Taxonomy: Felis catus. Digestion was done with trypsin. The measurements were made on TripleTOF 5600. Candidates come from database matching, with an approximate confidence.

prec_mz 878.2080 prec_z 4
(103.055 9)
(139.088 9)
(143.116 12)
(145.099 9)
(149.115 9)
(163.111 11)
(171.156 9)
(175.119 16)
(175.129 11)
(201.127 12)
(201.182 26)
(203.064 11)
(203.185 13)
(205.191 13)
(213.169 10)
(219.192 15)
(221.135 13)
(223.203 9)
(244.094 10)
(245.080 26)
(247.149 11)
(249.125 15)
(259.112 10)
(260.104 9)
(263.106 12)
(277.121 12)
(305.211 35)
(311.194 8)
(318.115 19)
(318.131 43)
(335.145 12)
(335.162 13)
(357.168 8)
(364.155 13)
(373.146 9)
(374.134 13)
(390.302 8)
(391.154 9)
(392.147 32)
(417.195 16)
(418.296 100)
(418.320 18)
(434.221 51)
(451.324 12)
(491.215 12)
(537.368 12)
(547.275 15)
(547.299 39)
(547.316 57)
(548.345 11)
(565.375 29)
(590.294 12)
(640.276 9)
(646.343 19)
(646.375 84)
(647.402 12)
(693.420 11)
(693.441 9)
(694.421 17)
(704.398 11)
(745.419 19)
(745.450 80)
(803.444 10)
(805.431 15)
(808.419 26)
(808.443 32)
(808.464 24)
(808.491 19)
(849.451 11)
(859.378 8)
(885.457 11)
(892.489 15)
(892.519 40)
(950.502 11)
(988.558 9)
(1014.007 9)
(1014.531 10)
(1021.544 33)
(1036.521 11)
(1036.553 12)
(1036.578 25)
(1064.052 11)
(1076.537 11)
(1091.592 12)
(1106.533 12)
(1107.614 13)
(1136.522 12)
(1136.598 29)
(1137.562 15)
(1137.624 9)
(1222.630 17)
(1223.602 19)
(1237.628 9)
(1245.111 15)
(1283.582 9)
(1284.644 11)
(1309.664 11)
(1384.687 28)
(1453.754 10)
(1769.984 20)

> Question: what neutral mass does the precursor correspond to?
3508.803 Da, found by subtracting 1.00728 from the m/z and multiplying the difference by 4.

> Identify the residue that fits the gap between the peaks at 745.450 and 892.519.
The gap amounts to 147.069; the matching residue is phenylalanine (F) at residue mass 147.068.

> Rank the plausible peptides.
#1 (itraq8)-IFQDLDADK(itraq8)DEQVTFDEFVVLVC(cam)R (almost certain)

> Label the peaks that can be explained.
175.12	y1
305.21	whole tag
335.15	y2
374.13	int FDE-H2O
390.30	a1
392.15	int FDE
417.20	y3-NH3
418.30	b1
434.22	y3
491.22	int DEFV
537.37	a2
547.30	y4
565.38	b2
646.38	y5
693.42	b3
745.45	y6
808.44	b4
892.52	y7
1021.54	y8
1036.55	b6
1107.61	b7
1136.60	y9
1222.63	b8
1237.63	y18++
1309.66	b17++
1384.69	y11
1769.98	b10

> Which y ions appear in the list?
y1, y2, y3, y4, y5, y6, y7, y8, y9, y11 and y18.

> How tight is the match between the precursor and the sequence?
The error is +0.6 ppm relative to the theoretical m/z of 878.2075.

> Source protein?
S100A12 (E3UTY8), residues 57 to 80.

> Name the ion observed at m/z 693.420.
The ion b3 accounts for m/z 693.420: the first 3 residues (IFQ), charge 1+.